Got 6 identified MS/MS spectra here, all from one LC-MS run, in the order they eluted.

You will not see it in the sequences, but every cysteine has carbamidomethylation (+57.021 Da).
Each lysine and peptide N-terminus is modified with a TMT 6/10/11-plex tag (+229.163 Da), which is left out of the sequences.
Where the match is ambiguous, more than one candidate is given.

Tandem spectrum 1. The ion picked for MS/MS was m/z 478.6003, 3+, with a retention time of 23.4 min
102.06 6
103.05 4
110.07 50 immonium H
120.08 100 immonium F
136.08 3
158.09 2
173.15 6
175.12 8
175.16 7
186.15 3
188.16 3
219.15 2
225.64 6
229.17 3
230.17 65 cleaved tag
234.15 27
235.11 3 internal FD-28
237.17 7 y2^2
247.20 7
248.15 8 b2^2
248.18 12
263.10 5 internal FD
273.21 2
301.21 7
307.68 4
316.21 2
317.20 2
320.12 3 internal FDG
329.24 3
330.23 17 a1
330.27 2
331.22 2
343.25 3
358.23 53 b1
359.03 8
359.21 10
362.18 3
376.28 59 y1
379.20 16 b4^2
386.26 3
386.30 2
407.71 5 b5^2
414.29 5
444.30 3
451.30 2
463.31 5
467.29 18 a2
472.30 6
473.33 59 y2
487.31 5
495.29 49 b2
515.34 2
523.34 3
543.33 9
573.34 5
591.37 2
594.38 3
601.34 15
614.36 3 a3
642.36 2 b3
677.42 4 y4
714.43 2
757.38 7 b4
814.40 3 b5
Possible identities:
- QHFDGFPK (0.99)

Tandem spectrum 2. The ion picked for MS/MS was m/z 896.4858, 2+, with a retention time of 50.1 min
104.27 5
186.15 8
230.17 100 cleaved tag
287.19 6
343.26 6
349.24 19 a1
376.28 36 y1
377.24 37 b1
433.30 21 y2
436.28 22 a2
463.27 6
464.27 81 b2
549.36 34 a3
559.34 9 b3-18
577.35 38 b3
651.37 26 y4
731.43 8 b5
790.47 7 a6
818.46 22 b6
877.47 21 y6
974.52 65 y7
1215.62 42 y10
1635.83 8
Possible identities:
- FSLPGSPPESMGK (0.99)

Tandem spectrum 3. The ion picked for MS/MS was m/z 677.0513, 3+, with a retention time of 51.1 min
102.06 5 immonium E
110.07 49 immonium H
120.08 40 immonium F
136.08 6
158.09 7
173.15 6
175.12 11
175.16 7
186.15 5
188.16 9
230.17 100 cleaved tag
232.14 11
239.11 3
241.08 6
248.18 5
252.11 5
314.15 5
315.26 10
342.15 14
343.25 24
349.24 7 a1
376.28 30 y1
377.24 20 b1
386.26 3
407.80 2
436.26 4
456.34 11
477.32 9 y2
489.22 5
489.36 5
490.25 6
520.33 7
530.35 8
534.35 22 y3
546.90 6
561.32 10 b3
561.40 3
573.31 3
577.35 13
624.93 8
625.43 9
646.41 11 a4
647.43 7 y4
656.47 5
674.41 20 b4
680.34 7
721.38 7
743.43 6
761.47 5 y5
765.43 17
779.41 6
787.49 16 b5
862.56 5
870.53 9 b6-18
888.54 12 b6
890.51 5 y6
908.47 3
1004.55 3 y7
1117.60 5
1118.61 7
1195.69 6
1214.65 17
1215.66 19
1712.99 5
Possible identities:
- FPSLLTHNENLGTK (0.99)
Probable second peptide in the scan: LIKPPIQVYGVEGR (3+), giving y1 (175.12), y2 (232.14), b2 (456.34), y6 (680.34), y7 (779.41), y10 (1117.60), y11 (1214.65)

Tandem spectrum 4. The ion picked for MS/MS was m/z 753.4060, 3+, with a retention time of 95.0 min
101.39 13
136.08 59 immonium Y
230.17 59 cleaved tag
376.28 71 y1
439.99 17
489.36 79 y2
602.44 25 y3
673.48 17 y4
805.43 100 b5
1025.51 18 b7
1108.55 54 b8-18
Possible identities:
- ALFEDYGTVAECAIIK (0.90)

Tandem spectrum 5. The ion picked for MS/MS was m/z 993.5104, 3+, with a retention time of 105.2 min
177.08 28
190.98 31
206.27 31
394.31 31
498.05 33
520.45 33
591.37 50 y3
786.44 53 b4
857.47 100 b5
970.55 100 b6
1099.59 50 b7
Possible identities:
- LWQEAIESCDEVLELNQTNTK (0.90)

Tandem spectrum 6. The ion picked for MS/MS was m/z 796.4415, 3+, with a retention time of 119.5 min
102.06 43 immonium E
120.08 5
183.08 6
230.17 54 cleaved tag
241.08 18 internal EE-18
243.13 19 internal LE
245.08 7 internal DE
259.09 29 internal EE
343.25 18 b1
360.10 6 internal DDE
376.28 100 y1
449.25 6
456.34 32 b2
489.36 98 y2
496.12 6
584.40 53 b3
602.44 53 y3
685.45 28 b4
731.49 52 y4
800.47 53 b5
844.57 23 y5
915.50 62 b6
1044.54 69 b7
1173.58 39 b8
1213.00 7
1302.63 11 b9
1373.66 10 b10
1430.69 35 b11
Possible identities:
- LLQTDDEEEAGLLELLK (0.99)

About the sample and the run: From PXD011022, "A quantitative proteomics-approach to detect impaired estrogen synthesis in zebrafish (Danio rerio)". Taxon: Danio rerio. Experimental condition: material: testis; time: 21 days exposure. Proteolytic enzyme: trypsin. The peptides were measured on Q Exactive.